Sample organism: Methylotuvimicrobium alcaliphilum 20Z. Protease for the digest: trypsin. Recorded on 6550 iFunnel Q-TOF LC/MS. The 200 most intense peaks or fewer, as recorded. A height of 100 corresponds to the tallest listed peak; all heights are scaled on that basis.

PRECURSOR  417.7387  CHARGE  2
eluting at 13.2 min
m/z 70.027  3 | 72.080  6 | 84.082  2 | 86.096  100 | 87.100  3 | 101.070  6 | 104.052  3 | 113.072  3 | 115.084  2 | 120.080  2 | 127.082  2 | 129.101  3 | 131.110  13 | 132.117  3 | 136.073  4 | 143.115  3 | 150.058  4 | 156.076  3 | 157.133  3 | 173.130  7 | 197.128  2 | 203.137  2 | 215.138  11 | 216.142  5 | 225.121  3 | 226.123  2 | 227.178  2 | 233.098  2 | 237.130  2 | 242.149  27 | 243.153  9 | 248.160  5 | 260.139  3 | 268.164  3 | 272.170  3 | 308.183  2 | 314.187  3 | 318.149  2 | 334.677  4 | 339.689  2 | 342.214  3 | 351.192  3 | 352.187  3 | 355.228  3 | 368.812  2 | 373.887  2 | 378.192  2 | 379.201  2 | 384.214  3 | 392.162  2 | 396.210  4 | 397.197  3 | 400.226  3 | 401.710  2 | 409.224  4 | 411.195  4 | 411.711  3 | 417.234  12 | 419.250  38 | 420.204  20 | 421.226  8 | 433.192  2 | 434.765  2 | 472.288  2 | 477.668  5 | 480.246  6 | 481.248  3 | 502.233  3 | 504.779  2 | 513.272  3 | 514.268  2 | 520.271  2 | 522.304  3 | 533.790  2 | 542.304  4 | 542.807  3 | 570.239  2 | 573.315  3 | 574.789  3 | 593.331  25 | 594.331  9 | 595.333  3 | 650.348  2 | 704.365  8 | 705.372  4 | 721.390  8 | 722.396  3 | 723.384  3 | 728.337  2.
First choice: LQLTMTK [99%]
Modified residues: none
Elemental formula: C36H67N9O11S
Error: -6.3 ppm
Intensity explained: 48%
Protein: Large ribosomal subunit protein uL30 (rpmD, G4STK0)
Location: 6-12
Species: Methylotuvimicrobium alcaliphilum
Measured neutral mass: 833.463 Da
Order not shown by the fragments: T6-K7
What each peak is: {"86.096": "imm(L/I)", "87.100": "imm(L/I) isotope", "101.070": "imm(Q)", "104.052": "imm(M)", "129.101": "y(1)-H2O", "197.128": "internal LT-H2O", "215.138": "internal LT", "225.121": "b(2)-NH3", "242.149": "b(2)", "243.153": "b(2) isotope", "248.160": "y(2)", "355.228": "b(3)", "379.201": "y(3)", "409.224": "p-NH3++", "480.246": "y(4)", "481.248": "y(4) isotope", "593.331": "y(5)", "594.331": "y(5) isotope", "595.333": "y(5) 2nd isotope", "704.365": "y(6)-NH3", "705.372": "y(6)-NH3 isotope", "721.390": "y(6)", "722.396": "y(6) isotope"}